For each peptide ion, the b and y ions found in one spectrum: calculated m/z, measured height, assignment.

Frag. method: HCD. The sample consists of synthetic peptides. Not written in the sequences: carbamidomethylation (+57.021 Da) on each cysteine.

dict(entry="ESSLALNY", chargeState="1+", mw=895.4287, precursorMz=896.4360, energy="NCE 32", peak_list=[(182.081, 9, "y1+"), (217.082, 15, "b2+"), (296.124, 75, "y2+"), (304.114, 60, "b3+"), (409.208, 13, "y3+"), (417.198, 42, "b4+"), (480.245, 5, "y4+"), (488.235, 100, "b5+"), (593.329, 2, "y5+"), (601.319, 16, "b6+"), (715.362, 5, "b7+")])

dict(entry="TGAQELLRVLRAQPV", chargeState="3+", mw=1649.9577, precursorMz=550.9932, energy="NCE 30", peak_list=[(159.076, 33, "b2+"), (215.139, 3, "y2+"), (230.114, 9, "b3+"), (343.198, 2, "y3+"), (358.172, 2, "b4+"), (469.798, 3, "y8++"), (526.340, 7, "y9++"), (582.882, 13, "y10++"), (647.404, 42, "y11++"), (654.891, 5, "b12++"), (711.433, 68, "y12++"), (746.952, 70, "y13++"), (767.447, 13, "b14++"), (775.462, 100, "y14++")])

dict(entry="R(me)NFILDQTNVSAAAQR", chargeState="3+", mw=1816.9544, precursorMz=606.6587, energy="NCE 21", peak_list=[(175.119, 2, "y1+"), (302.164, 1, "y6++"), (303.178, 4, "y2+"), (329.705, 1, "b5++"), (351.698, 4, "y7++"), (374.215, 11, "y3+"), (387.219, 2, "b6++"), (408.720, 2, "y8++"), (445.252, 18, "y4+"), (451.248, 8, "b7++"), (459.244, 5, "y9++"), (501.772, 18, "b8++"), (516.289, 27, "y5+"), (523.273, 1, "y10++"), (545.319, 10, "b4+"), (558.793, 23, "b9++"), (603.321, 100, "y6+"), (608.328, 74, "b10++"), (637.328, 1, "y12++"), (651.844, 8, "b11++"), (658.404, 17, "b5+"), (687.362, 1, "b12++"), (702.389, 19, "y7+"), (722.881, 3, "b13++"), (758.399, 2, "b14++"), (773.430, 8, "b6+"), (816.432, 17, "y8+"), (901.489, 11, "b7+"), (917.480, 6, "y9+"), (1002.537, 6, "b8+"), (1116.580, 8, "b9+"), (1215.648, 1, "b10+")])

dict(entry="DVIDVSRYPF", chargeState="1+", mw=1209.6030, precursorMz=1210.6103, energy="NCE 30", peak_list=[(215.103, 13, "b2+"), (263.139, 8, "y2+"), (328.187, 11, "b3+"), (426.202, 7, "y3+"), (443.214, 19, "b4+"), (542.282, 10, "b5+"), (669.336, 10, "y5+"), (768.404, 100, "y6+"), (785.415, 38, "b7+"), (883.431, 11, "y7+"), (948.479, 17, "b8+"), (1095.583, 41, "y9+")])

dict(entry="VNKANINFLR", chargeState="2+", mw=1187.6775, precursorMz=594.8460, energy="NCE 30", peak_list=[(175.119, 7, "y1+"), (214.119, 3, "b2+"), (288.203, 3, "y2+"), (342.214, 8, "b3+"), (413.251, 4, "b4+"), (435.271, 3, "y3+"), (488.290, 4, "y8++"), (527.294, 2, "b5+"), (545.312, 30, "y9++"), (549.314, 12, "y4+"), (640.378, 2, "b6+"), (662.398, 7, "y5+"), (776.441, 24, "y6+"), (847.478, 100, "y7+"), (1089.616, 5, "y9+")])

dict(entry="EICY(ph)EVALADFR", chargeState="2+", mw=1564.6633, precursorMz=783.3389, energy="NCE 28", peak_list=[(175.119, 16, "y1+"), (243.134, 8, "b2+"), (322.187, 76, "y2+"), (437.214, 27, "y3+"), (508.251, 59, "y4+"), (621.336, 51, "y5+"), (646.194, 2, "b4+"), (662.276, 52, "y10++"), (692.373, 100, "y6+"), (775.237, 8, "b5+"), (791.441, 39, "y7+"), (874.305, 4, "b6+"), (920.484, 37, "y8+"), (945.342, 4, "b7+"), (1163.513, 37, "y9+"), (1323.544, 22, "y10+")])

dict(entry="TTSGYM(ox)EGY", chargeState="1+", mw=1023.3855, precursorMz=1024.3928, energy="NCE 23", peak_list=[(347.156, 2, "b4+"), (510.219, 12, "b5+"), (515.181, 90, "y4+"), (657.255, 45, "b6+"), (678.244, 22, "y5+"), (735.265, 22, "y6+"), (786.297, 80, "b7+"), (822.297, 100, "y7+"), (843.319, 44, "b8+"), (923.345, 8, "y8+")])